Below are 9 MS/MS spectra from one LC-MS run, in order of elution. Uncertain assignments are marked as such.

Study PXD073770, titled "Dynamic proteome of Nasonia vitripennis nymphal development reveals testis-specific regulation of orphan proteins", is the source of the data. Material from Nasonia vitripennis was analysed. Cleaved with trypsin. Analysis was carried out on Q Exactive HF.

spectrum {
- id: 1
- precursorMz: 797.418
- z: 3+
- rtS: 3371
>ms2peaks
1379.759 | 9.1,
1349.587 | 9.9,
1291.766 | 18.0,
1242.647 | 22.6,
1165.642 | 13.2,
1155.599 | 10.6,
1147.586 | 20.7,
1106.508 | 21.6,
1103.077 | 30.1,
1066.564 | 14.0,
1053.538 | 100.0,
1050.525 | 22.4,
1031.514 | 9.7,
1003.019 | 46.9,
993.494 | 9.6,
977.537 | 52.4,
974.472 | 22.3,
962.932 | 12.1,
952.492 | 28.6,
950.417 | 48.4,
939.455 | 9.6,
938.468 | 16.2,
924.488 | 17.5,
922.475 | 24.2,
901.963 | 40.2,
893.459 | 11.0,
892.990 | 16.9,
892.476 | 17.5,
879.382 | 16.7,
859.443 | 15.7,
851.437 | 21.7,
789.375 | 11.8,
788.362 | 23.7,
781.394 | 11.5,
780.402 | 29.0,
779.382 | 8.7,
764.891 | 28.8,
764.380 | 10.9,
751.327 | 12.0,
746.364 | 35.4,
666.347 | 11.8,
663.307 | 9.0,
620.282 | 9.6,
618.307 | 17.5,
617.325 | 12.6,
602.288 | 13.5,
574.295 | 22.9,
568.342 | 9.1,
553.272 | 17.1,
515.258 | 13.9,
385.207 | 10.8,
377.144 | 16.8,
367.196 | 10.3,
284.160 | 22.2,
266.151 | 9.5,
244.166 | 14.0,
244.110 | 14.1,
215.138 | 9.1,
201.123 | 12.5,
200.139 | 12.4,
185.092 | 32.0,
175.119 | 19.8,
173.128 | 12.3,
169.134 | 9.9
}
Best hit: SPVTTTPRPAFSPGAAANLYNTR as its M+1 isotope, 99%
Matched intensity: 47%
Order not shown by the fragments: S1-P2, P7-F11, G14-A15, Y20-T22
Fragment assignments:
  173.13 int. VT-CO
  175.12 y1
  185.09 b2
  201.12 int. VT
  266.15 b3-H2O
  284.16 b3
  367.20 b4-H2O
  385.21 b4
  553.27 y4
  574.30 y11++
  666.35 y5
  780.40 y6
  851.44 y7
  893.46 y17-NH3++
  901.96 y17++
  922.48 y8
  952.49 y18++
  1003.02 y19++
  1050.53 y10
  1053.54 y20++
  1103.08 y21++
  1147.59 y11
  1155.60 b11
  1242.65 b12

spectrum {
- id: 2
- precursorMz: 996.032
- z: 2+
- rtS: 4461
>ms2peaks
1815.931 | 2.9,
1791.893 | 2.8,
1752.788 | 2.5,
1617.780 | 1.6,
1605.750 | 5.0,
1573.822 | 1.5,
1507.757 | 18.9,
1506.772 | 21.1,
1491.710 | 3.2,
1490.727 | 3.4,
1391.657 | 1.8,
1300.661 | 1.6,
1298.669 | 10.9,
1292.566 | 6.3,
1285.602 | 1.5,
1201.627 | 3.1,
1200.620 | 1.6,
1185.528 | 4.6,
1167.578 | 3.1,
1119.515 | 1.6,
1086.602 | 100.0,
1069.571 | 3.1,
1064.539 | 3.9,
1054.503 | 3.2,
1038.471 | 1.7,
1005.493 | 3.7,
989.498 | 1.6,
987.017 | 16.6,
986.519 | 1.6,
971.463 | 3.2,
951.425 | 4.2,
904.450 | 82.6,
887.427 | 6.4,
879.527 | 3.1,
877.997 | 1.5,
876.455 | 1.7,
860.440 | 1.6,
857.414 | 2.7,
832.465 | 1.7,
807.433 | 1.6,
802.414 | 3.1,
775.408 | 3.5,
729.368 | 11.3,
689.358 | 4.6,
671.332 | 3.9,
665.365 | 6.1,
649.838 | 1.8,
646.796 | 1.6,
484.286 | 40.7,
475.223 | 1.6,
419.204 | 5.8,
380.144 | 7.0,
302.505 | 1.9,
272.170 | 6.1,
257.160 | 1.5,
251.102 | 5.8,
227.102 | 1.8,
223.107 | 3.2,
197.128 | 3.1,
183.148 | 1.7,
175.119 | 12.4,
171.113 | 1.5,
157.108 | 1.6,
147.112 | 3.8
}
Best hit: RIVDYAADPLNGFNAVVR as its M+1 isotope, 90%
Matched intensity: 62%
Order not shown by the fragments: R1-D4, Y5-A7, P9-V17
Fragment assignments:
  157.11 y1-H2O
  171.11 int. AV
  175.12 y1
  257.16 y2-NH3
  484.29 b4
  876.46 a8
  887.43 b8-NH3
  904.45 b8
  986.52 p-H2O++
  987.02 p-NH3++
  1069.57 y10-NH3
  1086.60 y10
  1201.63 y11
  1506.77 y14
  1815.93 b17

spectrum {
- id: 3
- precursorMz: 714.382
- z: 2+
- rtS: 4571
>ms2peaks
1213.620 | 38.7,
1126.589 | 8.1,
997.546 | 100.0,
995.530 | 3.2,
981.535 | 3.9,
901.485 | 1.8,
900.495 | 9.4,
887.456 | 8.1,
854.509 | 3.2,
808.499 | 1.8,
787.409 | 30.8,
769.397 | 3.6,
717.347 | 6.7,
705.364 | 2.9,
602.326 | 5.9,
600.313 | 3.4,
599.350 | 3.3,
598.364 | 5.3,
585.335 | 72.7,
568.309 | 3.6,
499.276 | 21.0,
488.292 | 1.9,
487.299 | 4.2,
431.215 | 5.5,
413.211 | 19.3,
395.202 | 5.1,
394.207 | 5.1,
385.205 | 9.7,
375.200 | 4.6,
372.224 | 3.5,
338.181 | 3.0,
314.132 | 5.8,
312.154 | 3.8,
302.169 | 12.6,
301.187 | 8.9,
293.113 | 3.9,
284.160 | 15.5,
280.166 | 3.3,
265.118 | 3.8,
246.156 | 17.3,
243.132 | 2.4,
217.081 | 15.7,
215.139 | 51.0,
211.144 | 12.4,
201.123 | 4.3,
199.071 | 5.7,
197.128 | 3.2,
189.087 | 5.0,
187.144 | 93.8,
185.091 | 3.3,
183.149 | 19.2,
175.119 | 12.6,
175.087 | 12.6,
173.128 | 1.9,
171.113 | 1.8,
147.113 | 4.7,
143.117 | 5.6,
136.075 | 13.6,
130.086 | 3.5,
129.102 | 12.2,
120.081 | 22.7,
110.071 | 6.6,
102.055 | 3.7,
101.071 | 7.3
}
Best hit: TLSEPIW(+15.99)PIEAR, 75%; alternatively other, 25%
Fragment assignments:
  102.06 imm E
  173.13 int. LS-CO
  175.12 y1
  183.15 int. PI-CO
  187.14 a2
  189.09 int. SE-CO
  197.13 b2-H2O
  199.07 int. SE-H2O
  201.12 int. LS
  211.14 int. PI
  215.14 b2
  217.08 int. SE
  243.13 int. IE
  246.16 y2
  284.16 b3-H2O
  302.17 b3
  314.13 int. SEP
  375.20 y3
  385.21 y6-H2O++
  394.21 y6++
  431.22 b4
  499.28 y8++
  568.31 y5-NH3
  585.34 y5
  769.40 y6-H2O
  787.41 y6
  900.50 y7
  997.55 y8
  1126.59 y9
  1213.62 y10

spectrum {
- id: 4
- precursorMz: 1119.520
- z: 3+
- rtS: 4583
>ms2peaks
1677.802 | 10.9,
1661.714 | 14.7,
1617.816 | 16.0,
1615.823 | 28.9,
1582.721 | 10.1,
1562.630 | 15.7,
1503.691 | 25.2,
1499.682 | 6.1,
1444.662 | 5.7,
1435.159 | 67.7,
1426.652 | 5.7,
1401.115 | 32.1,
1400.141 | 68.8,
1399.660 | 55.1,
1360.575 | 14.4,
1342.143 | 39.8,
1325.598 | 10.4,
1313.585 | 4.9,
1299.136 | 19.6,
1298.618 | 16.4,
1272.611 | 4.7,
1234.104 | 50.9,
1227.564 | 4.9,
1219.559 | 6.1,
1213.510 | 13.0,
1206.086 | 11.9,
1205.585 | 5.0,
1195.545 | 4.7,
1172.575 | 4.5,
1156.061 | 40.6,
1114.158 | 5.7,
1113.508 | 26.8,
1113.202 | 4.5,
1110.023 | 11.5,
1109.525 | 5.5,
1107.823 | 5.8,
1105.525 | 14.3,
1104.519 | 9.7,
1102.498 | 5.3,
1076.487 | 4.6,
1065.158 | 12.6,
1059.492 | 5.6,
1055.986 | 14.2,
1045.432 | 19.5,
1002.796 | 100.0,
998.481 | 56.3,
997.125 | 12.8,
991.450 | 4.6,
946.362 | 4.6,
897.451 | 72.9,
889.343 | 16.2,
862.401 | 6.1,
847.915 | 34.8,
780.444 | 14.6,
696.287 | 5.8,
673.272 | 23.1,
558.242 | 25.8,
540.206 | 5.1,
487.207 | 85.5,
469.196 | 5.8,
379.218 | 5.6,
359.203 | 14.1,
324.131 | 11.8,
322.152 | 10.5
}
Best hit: YWHADSEGVTVDSDVPAC(+57.02)GFYLELREPSR as its M+1 isotope, 99%
Matched intensity: 72%
Order not shown by the fragments: Y1-W2, S13-D14, P16-E23, L24-E26, P27-R29
Fragment assignments:
  322.15 a2
  324.13 int. HAD
  359.20 y3
  379.22 y6++
  469.20 b3-H2O
  487.21 b3
  558.24 b4
  673.27 b5
  847.92 y14++
  889.34 b7
  897.45 y15++
  946.36 b8
  998.48 y17++
  1002.80 y27+++
  1045.43 b9
  1055.99 y18++
  1105.53 y19++
  1113.51 p-NH3+++
  1156.06 y20++
  1205.59 y21++
  1206.09 y21++ iso1
  1234.10 y22++
  1298.62 y23++
  1342.14 y24++
  1360.58 b12
  1399.66 y25++
  1426.65 y26-NH3++
  1435.16 y26++
  1503.69 y27++
  1562.63 b14
  1661.71 b15
  1677.80 y14-NH3

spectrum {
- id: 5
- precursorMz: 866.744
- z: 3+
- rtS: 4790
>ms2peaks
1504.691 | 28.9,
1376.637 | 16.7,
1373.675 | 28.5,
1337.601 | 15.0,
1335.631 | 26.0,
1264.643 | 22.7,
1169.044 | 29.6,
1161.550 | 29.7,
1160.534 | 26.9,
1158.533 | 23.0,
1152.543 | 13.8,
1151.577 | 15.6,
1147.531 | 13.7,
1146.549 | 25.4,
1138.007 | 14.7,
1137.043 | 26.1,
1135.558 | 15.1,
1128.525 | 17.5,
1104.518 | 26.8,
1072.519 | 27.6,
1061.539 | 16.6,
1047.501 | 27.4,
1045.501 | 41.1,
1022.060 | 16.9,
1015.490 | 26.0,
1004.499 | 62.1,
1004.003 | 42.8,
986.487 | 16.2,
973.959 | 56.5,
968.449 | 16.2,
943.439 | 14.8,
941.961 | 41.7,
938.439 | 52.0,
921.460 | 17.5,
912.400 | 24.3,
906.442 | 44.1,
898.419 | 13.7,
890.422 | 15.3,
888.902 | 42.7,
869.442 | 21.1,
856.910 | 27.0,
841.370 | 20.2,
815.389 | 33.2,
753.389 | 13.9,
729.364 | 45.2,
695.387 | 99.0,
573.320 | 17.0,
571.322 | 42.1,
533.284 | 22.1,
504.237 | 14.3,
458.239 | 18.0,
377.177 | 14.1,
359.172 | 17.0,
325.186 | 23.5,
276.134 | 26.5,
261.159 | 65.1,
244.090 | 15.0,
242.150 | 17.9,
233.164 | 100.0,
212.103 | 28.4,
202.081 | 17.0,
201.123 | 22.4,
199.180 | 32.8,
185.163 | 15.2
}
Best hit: FLENFAVM(+15.99)GDSTTAMRDPIFYR as its M+1 isotope, 90%
Matched intensity: 47%
Order not shown by the fragments: F1-L2, G9-D10, S11-D17, P18-R22
Fragment assignments:
  233.16 a2
  261.16 b2
  504.24 b4
  695.39 y5
  729.36 y12++
  815.39 y14++
  856.91 y15-CH4SO++
  888.90 y15++
  906.44 y16-CH4SO++
  938.44 y16++
  941.96 y17-CH4SO++
  968.45 b8
  973.96 y17++
  1015.49 y18-CH4SO++
  1047.50 y18++
  1072.52 y19-CH4SO++
  1104.52 y19++
  1137.04 y20-CH4SO++
  1151.58 y9-NH3
  1160.53 y20-NH3++
  1169.04 y20++

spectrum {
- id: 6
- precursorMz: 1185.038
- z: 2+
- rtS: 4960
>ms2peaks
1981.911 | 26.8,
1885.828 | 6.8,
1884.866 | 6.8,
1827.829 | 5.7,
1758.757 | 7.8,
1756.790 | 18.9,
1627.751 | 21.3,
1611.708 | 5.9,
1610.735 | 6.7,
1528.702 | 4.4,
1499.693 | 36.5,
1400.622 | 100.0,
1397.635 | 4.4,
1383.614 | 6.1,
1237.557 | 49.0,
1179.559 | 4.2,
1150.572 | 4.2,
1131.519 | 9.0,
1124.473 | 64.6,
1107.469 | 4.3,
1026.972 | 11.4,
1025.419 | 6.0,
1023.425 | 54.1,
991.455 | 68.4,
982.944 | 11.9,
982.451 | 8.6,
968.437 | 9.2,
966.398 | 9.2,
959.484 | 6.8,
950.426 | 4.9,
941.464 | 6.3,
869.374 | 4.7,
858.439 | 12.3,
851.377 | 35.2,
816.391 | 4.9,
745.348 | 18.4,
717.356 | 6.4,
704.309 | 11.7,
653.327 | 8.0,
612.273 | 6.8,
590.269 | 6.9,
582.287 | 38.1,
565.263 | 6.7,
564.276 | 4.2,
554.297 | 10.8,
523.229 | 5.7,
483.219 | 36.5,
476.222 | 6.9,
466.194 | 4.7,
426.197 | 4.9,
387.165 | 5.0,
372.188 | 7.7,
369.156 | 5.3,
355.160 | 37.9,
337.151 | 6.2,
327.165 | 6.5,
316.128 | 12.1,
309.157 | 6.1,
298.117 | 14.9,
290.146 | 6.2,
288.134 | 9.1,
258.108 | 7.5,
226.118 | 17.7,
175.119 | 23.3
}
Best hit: EWAPGAEQVYLTGDFNNWDR as its M+1 isotope, 99%
Matched intensity: 82%
Order not shown by the fragments: E1-W2
Fragment assignments:
  175.12 y1
  226.12 int. APG
  258.11 int. EQ
  288.13 a2
  290.15 y2
  298.12 b2-H2O
  316.13 b2
  355.16 int. PGAE
  369.16 b3-H2O
  387.17 b3
  476.22 y3
  483.22 int. PGAEQ
  523.23 b5-H2O
  582.29 int. PGAEQV
  590.27 y4
  612.27 b6
  704.31 y5
  851.38 y6
  869.37 b8
  950.43 b9-H2O
  966.40 y7
  968.44 b9
  982.45 y17-H2O++
  982.94 y17-NH3++
  991.46 y17++
  1023.43 y8
  1026.97 y18++
  1124.47 y9
  1131.52 b10
  1237.56 y10
  1400.62 y11
  1499.69 y12
  1610.74 y13-NH3
  1627.75 y13
  1756.79 y14
  1827.83 y15
  1884.87 y16
  1981.91 y17

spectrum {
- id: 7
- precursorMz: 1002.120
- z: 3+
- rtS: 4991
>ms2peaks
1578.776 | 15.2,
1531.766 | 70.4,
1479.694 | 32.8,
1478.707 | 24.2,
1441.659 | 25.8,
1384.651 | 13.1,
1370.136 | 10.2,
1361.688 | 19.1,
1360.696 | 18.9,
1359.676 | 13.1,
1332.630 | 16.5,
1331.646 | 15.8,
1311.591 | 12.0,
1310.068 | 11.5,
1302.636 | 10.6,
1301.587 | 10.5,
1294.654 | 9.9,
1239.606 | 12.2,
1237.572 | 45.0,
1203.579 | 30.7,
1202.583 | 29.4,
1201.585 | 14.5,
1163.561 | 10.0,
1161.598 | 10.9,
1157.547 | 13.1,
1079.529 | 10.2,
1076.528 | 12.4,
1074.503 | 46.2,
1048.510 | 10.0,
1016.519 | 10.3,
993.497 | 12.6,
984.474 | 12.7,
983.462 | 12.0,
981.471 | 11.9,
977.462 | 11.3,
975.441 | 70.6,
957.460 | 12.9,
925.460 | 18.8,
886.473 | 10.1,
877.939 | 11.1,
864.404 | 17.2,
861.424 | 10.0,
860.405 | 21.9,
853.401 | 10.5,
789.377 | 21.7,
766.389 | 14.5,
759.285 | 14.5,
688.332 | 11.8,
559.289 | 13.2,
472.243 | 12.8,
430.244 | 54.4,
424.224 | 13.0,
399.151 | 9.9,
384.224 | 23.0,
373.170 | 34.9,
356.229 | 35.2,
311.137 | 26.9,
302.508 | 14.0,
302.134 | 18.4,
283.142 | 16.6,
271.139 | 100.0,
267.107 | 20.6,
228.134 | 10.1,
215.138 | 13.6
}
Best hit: GVNIPGEDASSDFGSGAGFYVDATEEPWK as its M+2 isotope, 90%
Matched intensity: 41%
Order not shown by the fragments: G1-N3, P5-A9, S10-A17, P27-K29
Fragment assignments:
  271.14 b3
  302.13 int. ATE
  356.23 a4
  384.22 b4
  399.15 int. PGED
  430.24 y3
  559.29 y4
  688.33 y5
  789.38 y6
  853.40 b9
  860.41 y7
  975.44 y8
  1074.50 y9
  1237.57 y10
  1310.07 y25++
  1384.65 y11
  1441.66 y12

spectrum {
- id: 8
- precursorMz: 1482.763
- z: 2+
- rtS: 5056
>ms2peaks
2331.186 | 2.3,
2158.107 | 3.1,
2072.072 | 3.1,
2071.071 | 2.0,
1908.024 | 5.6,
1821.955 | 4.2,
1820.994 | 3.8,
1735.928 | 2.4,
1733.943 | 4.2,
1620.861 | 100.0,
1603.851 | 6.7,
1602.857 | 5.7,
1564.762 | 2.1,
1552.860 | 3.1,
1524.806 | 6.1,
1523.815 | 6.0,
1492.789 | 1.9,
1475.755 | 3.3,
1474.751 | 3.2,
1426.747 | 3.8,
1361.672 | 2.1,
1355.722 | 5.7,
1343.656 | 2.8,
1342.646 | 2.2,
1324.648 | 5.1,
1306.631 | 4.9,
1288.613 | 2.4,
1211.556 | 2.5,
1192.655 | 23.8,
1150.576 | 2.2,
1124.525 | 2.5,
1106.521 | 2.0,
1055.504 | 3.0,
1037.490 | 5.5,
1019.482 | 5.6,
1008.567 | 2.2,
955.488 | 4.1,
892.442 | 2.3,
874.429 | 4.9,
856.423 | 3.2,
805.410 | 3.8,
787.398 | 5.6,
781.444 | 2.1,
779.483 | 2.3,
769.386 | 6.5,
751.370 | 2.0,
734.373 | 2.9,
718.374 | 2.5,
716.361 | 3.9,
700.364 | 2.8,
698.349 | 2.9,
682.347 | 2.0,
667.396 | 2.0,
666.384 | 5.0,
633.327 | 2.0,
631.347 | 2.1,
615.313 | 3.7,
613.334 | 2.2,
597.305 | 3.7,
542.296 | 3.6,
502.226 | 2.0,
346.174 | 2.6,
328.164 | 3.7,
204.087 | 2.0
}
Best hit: SSPFTLTASYSSLPPAYPSTQIGTFTIK as its M+2 isotope, 99%
Matched intensity: 75%
Order not shown by the fragments: S1-L6, P18-S19, T20-I22, G23-K28
Fragment assignments:
  328.16 int. PFT-H2O
  346.17 int. PFT
  502.23 b5-H2O
  615.31 b6-H2O
  631.35 int. PFTLTA
  633.33 b6
  666.38 y6
  716.36 b7-H2O
  734.37 b7
  787.40 b8-H2O
  805.41 b8
  874.43 b9-H2O
  892.44 b9
  1008.57 y9
  1037.49 b10-H2O
  1055.50 b10
  1124.53 b11-H2O
  1192.66 y11
  1211.56 b12-H2O
  1324.65 b13-H2O
  1342.65 b13
  1343.66 b13 iso1
  1355.72 y12
  1426.75 y13
  1523.82 y14
  1524.81 y14 iso1
  1602.86 y15-H2O
  1603.85 y15-NH3
  1620.86 y15
  1733.94 y16
  1820.99 y17
  1908.02 y18
  2071.07 y19
  2072.07 y19 iso1
  2158.11 y20

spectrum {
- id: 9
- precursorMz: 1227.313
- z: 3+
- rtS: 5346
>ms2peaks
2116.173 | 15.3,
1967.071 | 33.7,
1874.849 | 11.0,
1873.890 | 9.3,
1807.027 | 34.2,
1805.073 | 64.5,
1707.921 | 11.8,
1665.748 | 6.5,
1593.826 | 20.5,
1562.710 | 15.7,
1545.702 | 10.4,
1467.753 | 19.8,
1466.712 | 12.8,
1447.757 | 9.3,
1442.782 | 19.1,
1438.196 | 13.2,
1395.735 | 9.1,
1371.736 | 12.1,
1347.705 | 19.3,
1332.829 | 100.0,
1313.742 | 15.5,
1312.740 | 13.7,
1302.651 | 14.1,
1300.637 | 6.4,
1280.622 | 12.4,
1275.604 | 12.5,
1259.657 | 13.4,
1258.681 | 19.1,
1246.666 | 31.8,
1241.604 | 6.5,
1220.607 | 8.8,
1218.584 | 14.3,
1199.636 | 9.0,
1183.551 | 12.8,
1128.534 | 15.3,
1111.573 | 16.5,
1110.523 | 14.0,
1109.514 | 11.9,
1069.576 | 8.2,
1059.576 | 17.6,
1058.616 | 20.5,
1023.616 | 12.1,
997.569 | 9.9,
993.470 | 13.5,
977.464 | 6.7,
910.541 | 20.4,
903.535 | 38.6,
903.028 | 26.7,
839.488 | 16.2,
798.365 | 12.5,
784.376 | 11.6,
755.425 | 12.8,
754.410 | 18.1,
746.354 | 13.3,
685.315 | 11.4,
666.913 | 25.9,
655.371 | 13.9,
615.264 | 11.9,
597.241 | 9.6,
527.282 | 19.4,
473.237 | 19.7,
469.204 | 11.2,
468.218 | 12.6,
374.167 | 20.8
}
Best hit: LSESESIGSSVGDSLNPDVPEFVPIVLAALKPEGPK as its M+2 isotope, 80%; alternatively LSESESIGSSVGDSLN(+0.98)PDVPEFVPIVLAALKPEGPK as its M+1 isotope, 10%
A deamidated peptide is hard to tell from a heavier isotope of the unmodified one.
Fragment assignments, taking the likeliest candidate:
  374.17 int. PEF
  473.24 int. VPEF
  527.28 y5
  615.26 b6-H2O
  655.37 y6
  666.91 y13++
  685.32 int. PDVPEF
  746.35 b7
  839.49 y8
  903.03 y17++
  903.54 y17++ iso1
  910.54 y9
  1023.62 y10
  1058.62 y20++
  1332.83 y13
  1545.70 b16-NH3
  1562.71 b16
  1805.07 y17
  1873.89 b19
  2116.17 y20